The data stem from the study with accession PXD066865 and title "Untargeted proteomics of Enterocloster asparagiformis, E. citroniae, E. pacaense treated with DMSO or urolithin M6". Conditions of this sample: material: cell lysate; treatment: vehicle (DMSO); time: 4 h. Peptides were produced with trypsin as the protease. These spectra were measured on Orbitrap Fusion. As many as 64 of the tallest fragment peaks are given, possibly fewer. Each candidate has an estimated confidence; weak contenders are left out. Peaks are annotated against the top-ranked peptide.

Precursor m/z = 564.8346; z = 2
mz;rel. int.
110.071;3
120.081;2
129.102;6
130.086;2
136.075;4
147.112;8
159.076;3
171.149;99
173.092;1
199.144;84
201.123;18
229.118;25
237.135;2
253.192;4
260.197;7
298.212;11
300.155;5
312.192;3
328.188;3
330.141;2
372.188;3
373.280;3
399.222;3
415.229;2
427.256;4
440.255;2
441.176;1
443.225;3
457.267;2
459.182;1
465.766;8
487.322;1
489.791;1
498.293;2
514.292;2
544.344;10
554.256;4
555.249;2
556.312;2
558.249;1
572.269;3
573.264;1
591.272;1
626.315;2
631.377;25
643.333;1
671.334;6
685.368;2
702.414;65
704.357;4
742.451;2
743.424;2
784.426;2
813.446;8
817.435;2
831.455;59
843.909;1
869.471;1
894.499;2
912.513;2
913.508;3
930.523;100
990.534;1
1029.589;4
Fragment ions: 129.102 y_1-H2O, 130.086 y_1-NH3, 147.112 y_1, 159.076 AS internal, 171.149 a_2, 199.144 b_2, 201.123 VE-CO internal, 229.118 VE internal, 260.197 y_2, 298.212 b_3, 300.155 VEA internal, 328.188 VVE internal, 330.141 ASGN internal, 372.188 SGNI internal, 373.280 y_3, 399.222 VVEA internal, 427.256 b_4, 465.766 y_9 2+, 487.322 y_4, 498.293 b_5, 544.344 y_5, 631.377 y_6, 702.414 y_7, 813.446 y_8-H2O, 831.455 y_8, 869.471 b_9, 912.513 y_9-H2O, 930.523 y_9, 1029.589 y_10
Best hit: VVVEASGNIIK 99%
Molecular formula: C50H89N13O16
Calculated mass: 1127.6550 Da
Error: -0.3 ppm
Share of listed intensity explained: 88%
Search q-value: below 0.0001